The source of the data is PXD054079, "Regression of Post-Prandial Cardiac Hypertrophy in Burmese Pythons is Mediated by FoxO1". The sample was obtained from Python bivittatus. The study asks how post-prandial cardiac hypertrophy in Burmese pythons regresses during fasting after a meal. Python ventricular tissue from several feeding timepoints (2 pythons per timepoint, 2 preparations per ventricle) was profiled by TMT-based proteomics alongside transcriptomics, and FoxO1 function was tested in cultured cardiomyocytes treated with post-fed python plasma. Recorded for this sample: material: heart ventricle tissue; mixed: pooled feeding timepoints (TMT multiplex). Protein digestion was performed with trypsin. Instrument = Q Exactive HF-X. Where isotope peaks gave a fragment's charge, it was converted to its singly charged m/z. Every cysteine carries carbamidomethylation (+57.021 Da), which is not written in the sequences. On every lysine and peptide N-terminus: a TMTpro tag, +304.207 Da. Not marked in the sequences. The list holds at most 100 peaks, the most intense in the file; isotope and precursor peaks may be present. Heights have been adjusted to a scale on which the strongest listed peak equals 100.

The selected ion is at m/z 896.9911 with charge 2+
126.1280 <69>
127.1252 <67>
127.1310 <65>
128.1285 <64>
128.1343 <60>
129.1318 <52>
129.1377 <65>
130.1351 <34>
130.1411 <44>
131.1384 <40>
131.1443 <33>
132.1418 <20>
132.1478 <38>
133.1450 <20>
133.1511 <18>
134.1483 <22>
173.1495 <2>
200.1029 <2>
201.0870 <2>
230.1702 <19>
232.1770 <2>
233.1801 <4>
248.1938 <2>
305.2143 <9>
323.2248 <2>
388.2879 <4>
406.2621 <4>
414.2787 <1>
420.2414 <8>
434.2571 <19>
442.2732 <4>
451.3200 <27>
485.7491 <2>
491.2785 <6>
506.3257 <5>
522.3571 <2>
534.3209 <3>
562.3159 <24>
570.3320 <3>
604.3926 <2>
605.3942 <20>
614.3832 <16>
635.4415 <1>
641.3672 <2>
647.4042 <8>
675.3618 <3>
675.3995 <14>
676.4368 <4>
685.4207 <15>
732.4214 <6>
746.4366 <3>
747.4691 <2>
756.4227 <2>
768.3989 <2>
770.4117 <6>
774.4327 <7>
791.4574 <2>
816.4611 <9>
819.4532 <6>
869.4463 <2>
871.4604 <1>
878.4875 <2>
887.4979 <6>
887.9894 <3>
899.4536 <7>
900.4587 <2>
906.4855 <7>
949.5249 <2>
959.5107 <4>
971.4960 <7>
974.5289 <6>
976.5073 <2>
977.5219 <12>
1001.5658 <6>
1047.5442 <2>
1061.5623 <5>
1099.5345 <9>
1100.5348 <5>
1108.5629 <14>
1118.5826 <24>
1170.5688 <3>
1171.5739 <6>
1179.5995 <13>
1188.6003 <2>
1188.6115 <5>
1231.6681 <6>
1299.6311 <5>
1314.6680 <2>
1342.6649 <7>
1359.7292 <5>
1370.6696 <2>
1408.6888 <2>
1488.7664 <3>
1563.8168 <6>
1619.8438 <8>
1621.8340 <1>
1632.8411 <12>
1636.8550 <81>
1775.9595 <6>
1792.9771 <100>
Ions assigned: 126.1280 reporter ion; 127.1252 reporter ion; 127.1310 reporter ion; 128.1285 reporter ion; 128.1343 reporter ion; 129.1318 reporter ion; 129.1377 reporter ion; 130.1351 reporter ion; 130.1411 reporter ion; 131.1384 reporter ion; 131.1443 reporter ion; 132.1418 reporter ion; 132.1478 reporter ion; 133.1450 reporter ion; 133.1511 reporter ion; 134.1483 reporter ion; 305.2143 whole tag; 406.2621 a(1); 434.2571 b(1); 451.3200 y(1); 534.3209 a(2); 562.3159 b(2); 614.3832 y(2); 647.4042 a(3); 675.3995 b(3); 685.4207 y(3); 732.4214 b(4); 791.4574 a(5); 816.4611 y(4); 819.4532 b(5); 878.4875 a(6); 887.4979 y(5); 906.4855 b(6); 949.5249 a(7); 959.5107 b(7)-H2O; 974.5289 y(6); 977.5219 b(7); 1061.5623 y(7); 1108.5629 b(8); 1118.5826 y(8); 1179.5995 b(9); 1231.6681 y(9); 1314.6680 a(10); 1342.6649 b(10); 1359.7292 y(10); 1792.9771 precursor
Best match: EQIGSSAMAYK (confidence 99%)
Modified residues: only the fixed ones | Chemical formula: C66[13C]14H131N15[15N]4O24S | Calculated mass: 1791.9686 Da | Mass error: -0.5 ppm | Intensity explained: 78% | Bonds covered: 10 of 10 | Source protein: Adenylosuccinate lyase (ADSL, A0A9F2N4Y3) | Position in protein: 288-298 | Organism: Python bivittatus | Observed mass: 1791.968 Da | Order taken from the database: none